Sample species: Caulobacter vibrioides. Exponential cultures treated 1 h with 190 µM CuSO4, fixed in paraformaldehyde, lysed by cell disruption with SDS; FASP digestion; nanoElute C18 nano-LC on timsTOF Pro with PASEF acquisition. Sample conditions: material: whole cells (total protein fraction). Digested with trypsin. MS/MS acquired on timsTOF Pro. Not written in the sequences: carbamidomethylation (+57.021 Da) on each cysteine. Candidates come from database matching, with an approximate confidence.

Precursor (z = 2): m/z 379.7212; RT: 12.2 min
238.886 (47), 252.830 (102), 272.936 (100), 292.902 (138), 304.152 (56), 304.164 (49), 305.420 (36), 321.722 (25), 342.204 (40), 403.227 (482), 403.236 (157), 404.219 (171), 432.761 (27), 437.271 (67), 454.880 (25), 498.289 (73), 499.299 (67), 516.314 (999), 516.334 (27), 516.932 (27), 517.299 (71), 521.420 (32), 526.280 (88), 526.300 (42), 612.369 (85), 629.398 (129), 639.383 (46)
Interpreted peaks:
ion	m/z
y(4)	403.23
y(5) +I	516.31
y(6) +L	629.40
b(5)	498.29
y(6)-NH3	612.37
Interpretation: ELIAANK
Posterior probability: 98%
Precursor mass error: -7.3 ppm
Intensity explained: 55%
Bond coverage: 4 of 6
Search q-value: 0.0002
From protein: ParB/RepB/Spo0J family partition protein (CA606_18070, A0A290MW14)
Residues: 640-646
Species: Caulobacter vibrioides
Observed mass: 757.428 Da
Order not shown by the fragments: N6-K7